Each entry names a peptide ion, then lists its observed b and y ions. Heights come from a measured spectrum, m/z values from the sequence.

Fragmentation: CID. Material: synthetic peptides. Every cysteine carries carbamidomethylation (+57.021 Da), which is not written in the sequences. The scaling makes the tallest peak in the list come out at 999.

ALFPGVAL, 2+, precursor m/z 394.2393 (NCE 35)
<mz>585.340</mz><i>999</i> "b6"
<mz>456.282</mz><i>929</i> "y5"
<mz>656.377</mz><i>879</i> "b7"
<mz>332.197</mz><i>849</i> "b3"
<mz>203.139</mz><i>500</i> "y2"
<mz>132.102</mz><i>320</i> "y1"
<mz>603.350</mz><i>150</i> "y6"
<mz>185.128</mz><i>140</i> "b2"
<mz>359.229</mz><i>130</i> "y4"
<mz>429.250</mz><i>120</i> "b4"
<mz>302.207</mz><i>70</i> "y3"
<mz>486.271</mz><i>20</i> "b5"

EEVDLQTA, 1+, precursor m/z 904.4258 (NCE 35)
<mz>714.330</mz><i>999</i> "b6"
<mz>815.378</mz><i>909</i> "b7"
<mz>586.272</mz><i>430</i> "b5"
<mz>358.161</mz><i>80</i> "b3"
<mz>646.341</mz><i>80</i> "y6"
<mz>319.161</mz><i>70</i> "y3"
<mz>547.272</mz><i>50</i> "y5"
<mz>473.188</mz><i>40</i> "b4"
<mz>432.245</mz><i>20</i> "y4"
<mz>775.383</mz><i>20</i> "y7"
<mz>259.092</mz><i>10</i> "b2"

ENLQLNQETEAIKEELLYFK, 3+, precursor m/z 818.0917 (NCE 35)
<mz>984.520</mz><i>999</i> "y16^2"
<mz>927.978</mz><i>500</i> "y15^2"
<mz>1048.549</mz><i>420</i> "y17^2"
<mz>806.927</mz><i>200</i> "y13^2"
<mz>1105.091</mz><i>190</i> "y18^2"
<mz>535.300</mz><i>80</i> "y8^2"
<mz>870.956</mz><i>80</i> "y14^2"
<mz>742.406</mz><i>60</i> "y12^2"
<mz>294.181</mz><i>30</i> "y2"
<mz>627.361</mz><i>30</i> "y10^2"
<mz>457.245</mz><i>20</i> "y3"
<mz>683.413</mz><i>20</i> "y5"
<mz>691.882</mz><i>20</i> "y11^2"
<mz>941.498</mz><i>20</i> "y7"
<mz>357.177</mz><i>10</i> "b3"
<mz>570.329</mz><i>10</i> "y4"
<mz>591.842</mz><i>10</i> "y9^2"
<mz>598.320</mz><i>10</i> "b5"

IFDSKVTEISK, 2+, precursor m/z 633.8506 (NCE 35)
<mz>577.319</mz><i>999</i> "y5"
<mz>503.774</mz><i>500</i> "y9^2"
<mz>1006.542</mz><i>440</i> "y9"
<mz>676.388</mz><i>333</i> "y6"
<mz>891.515</mz><i>238</i> "y8"
<mz>347.229</mz><i>202</i> "y3"
<mz>446.261</mz><i>202</i> "y8^2"
<mz>804.483</mz><i>155</i> "y7"
<mz>591.314</mz><i>131</i> "b5"
<mz>261.160</mz><i>119</i> "b2"
<mz>1033.556</mz><i>119</i> "b9"
<mz>1120.589</mz><i>119</i> "b10"
<mz>560.798</mz><i>107</i> "b10^2"
<mz>690.382</mz><i>107</i> "b6"
<mz>920.472</mz><i>107</i> "b8"
<mz>376.187</mz><i>95</i> "b3"
<mz>234.145</mz><i>83</i> "y2"
<mz>463.219</mz><i>83</i> "b4"
<mz>517.282</mz><i>83</i> "b9^2"
<mz>476.271</mz><i>71</i> "y4"
<mz>791.430</mz><i>48</i> "b7"
<mz>1153.610</mz><i>36</i> "y10"
<mz>296.160</mz><i>24</i> "b5^2"
<mz>460.740</mz><i>24</i> "b8^2"
<mz>396.219</mz><i>12</i> "b7^2"

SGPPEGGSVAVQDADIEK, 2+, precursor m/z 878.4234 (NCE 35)
<mz>806.397</mz><i>999</i> "y16^2"
<mz>988.495</mz><i>170</i> "y9"
<mz>818.389</mz><i>90</i> "y7"
<mz>917.457</mz><i>90</i> "y8"
<mz>1288.638</mz><i>80</i> "y13"
<mz>1087.563</mz><i>60</i> "y10"
<mz>1514.733</mz><i>60</i> "y15"
<mz>690.330</mz><i>50</i> "y6"
<mz>938.458</mz><i>50</i> "b11"
<mz>575.304</mz><i>40</i> "y5"
<mz>1174.595</mz><i>40</i> "y11"
<mz>1231.616</mz><i>40</i> "y12"
<mz>768.352</mz><i>30</i> "b9"
<mz>834.907</mz><i>30</i> "y17^2"
<mz>839.389</mz><i>30</i> "b10"
<mz>389.239</mz><i>20</i> "y3"
<mz>468.209</mz><i>20</i> "b5"
<mz>504.266</mz><i>20</i> "y4"
<mz>1066.516</mz><i>20</i> "b12"
<mz>1181.543</mz><i>20</i> "b13"
<mz>1367.607</mz><i>20</i> "b15"
<mz>1480.691</mz><i>20</i> "b16"
<mz>669.284</mz><i>10</i> "b8"
<mz>1252.580</mz><i>10</i> "b14"
<mz>1417.681</mz><i>10</i> "y14"
<mz>1609.734</mz><i>10</i> "b17"

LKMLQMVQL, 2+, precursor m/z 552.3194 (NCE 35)
<mz>486.311</mz><i>999</i> "b4"
<mz>844.478</mz><i>569</i> "b7"
<mz>495.777</mz><i>541</i> "y8^2"
<mz>242.186</mz><i>236</i> "b2"
<mz>490.269</mz><i>180</i> "y4"
<mz>422.743</mz><i>166</i> "b7^2"
<mz>614.369</mz><i>166</i> "b5"
<mz>260.160</mz><i>139</i> "y2"
<mz>745.410</mz><i>139</i> "b6"
<mz>618.328</mz><i>111</i> "y5"
<mz>359.229</mz><i>97</i> "y3"
<mz>972.537</mz><i>83</i> "b8"
<mz>862.453</mz><i>55</i> "y7"
<mz>373.227</mz><i>42</i> "b3"
<mz>731.412</mz><i>42</i> "y6"

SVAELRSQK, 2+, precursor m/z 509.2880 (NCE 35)
<mz>416.238</mz><i>999</i> "y7^2"
<mz>831.468</mz><i>609</i> "y7"
<mz>500.271</mz><i>420</i> "b5"
<mz>631.389</mz><i>290</i> "y5"
<mz>760.431</mz><i>190</i> "y6"
<mz>871.463</mz><i>180</i> "b8"
<mz>187.108</mz><i>160</i> "b2"
<mz>465.772</mz><i>110</i> "y8^2"
<mz>518.305</mz><i>100</i> "y4"
<mz>656.373</mz><i>90</i> "b6"
<mz>258.145</mz><i>80</i> "b3"
<mz>380.719</mz><i>80</i> "y6^2"
<mz>743.405</mz><i>80</i> "b7"
<mz>362.203</mz><i>60</i> "y3"
<mz>387.187</mz><i>60</i> "b4"
<mz>316.198</mz><i>50</i> "y5^2"
<mz>147.113</mz><i>20</i> "y1"
<mz>275.171</mz><i>10</i> "y2"
<mz>328.690</mz><i>10</i> "b6^2"
<mz>372.206</mz><i>10</i> "b7^2"
<mz>436.235</mz><i>10</i> "b8^2"

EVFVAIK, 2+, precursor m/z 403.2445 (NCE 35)
<mz>331.234</mz><i>999</i> "y3"
<mz>260.197</mz><i>160</i> "y2"
<mz>577.371</mz><i>160</i> "y5"
<mz>430.302</mz><i>140</i> "y4"
<mz>147.113</mz><i>90</i> "y1"
<mz>289.189</mz><i>90</i> "y5^2"
<mz>229.118</mz><i>20</i> "b2"

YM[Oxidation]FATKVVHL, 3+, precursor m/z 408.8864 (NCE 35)
<mz>458.174</mz><i>999</i> "b3"
<mz>531.294</mz><i>809</i> "y9^2"
<mz>467.298</mz><i>440</i> "y4"
<mz>547.279</mz><i>360</i> "b9^2"
<mz>311.106</mz><i>240</i> "b2"
<mz>132.102</mz><i>190</i> "y1"
<mz>368.229</mz><i>170</i> "y3"
<mz>529.212</mz><i>140</i> "b4"
<mz>348.724</mz><i>120</i> "y6^2"
<mz>269.161</mz><i>100</i> "y2"
<mz>384.242</mz><i>80</i> "y7^2"
<mz>234.152</mz><i>70</i> "y4^2"
<mz>298.200</mz><i>70</i> "y5^2"
<mz>630.259</mz><i>60</i> "b5"
<mz>595.393</mz><i>50</i> "y5"
<mz>696.440</mz><i>50</i> "y6"
<mz>379.681</mz><i>40</i> "b6^2"
<mz>429.215</mz><i>30</i> "b7^2"
<mz>478.749</mz><i>30</i> "b8^2"
<mz>758.354</mz><i>20</i> "b6"
<mz>767.477</mz><i>20</i> "y7"
<mz>956.491</mz><i>20</i> "b8"
<mz>184.618</mz><i>10</i> "y3^2"

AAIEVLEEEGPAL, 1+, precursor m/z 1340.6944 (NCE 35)
<mz>1041.510</mz><i>999</i> "b10"
<mz>984.488</mz><i>739</i> "b9"
<mz>1209.600</mz><i>619</i> "b12"
<mz>855.446</mz><i>400</i> "b8"
<mz>726.403</mz><i>270</i> "b7"
<mz>857.425</mz><i>140</i> "y8"
<mz>597.361</mz><i>90</i> "b6"
<mz>1138.563</mz><i>90</i> "b11"
<mz>744.341</mz><i>70</i> "y7"
<mz>956.494</mz><i>60</i> "y9"
<mz>484.277</mz><i>50</i> "b5"
<mz>615.298</mz><i>30</i> "y6"
<mz>1085.536</mz><i>30</i> "y10"
<mz>1198.620</mz><i>20</i> "y11"

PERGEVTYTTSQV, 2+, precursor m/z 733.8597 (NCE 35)
<mz>675.320</mz><i>999</i> "b12^2"
<mz>932.447</mz><i>549</i> "b8"
<mz>668.336</mz><i>420</i> "b6"
<mz>698.336</mz><i>320</i> "y6"
<mz>1033.495</mz><i>300</i> "b9"
<mz>1221.575</mz><i>240</i> "b11"
<mz>769.384</mz><i>230</i> "b7"
<mz>1134.543</mz><i>230</i> "b10"
<mz>535.272</mz><i>140</i> "y5"
<mz>569.268</mz><i>140</i> "b5"
<mz>685.333</mz><i>130</i> "y12^2"
<mz>799.383</mz><i>130</i> "y7"
<mz>620.812</mz><i>110</i> "y11^2"
<mz>611.291</mz><i>100</i> "b11^2"
<mz>434.225</mz><i>80</i> "y4"
<mz>517.251</mz><i>70</i> "b9^2"
<mz>333.177</mz><i>60</i> "y3"
<mz>246.145</mz><i>50</i> "y2"
<mz>567.775</mz><i>50</i> "b10^2"
<mz>383.204</mz><i>30</i> "b3"
<mz>898.452</mz><i>30</i> "y8"
<mz>440.225</mz><i>20</i> "b4"
<mz>466.727</mz><i>20</i> "b8^2"
<mz>1240.617</mz><i>20</i> "y11"
<mz>1084.516</mz><i>10</i> "y10"

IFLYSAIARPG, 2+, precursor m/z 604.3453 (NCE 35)
<mz>518.303</mz><i>999</i> "b9^2"
<mz>1035.599</mz><i>859</i> "b9"
<mz>566.829</mz><i>310</i> "b10^2"
<mz>329.193</mz><i>130</i> "y3"
<mz>400.230</mz><i>100</i> "y4"
<mz>834.447</mz><i>100</i> "y8"
<mz>879.497</mz><i>100</i> "b8"
<mz>513.314</mz><i>90</i> "y5"
<mz>947.531</mz><i>90</i> "y9"
<mz>173.092</mz><i>80</i> "y2"
<mz>671.383</mz><i>80</i> "y7"
<mz>695.376</mz><i>70</i> "b6"
<mz>808.460</mz><i>70</i> "b7"
<mz>261.160</mz><i>60</i> "b2"
<mz>537.307</mz><i>50</i> "b4"
<mz>584.352</mz><i>50</i> "y6"
<mz>374.244</mz><i>40</i> "b3"
<mz>474.269</mz><i>20</i> "y9^2"
<mz>547.803</mz><i>20</i> "y10^2"
<mz>624.339</mz><i>10</i> "b5"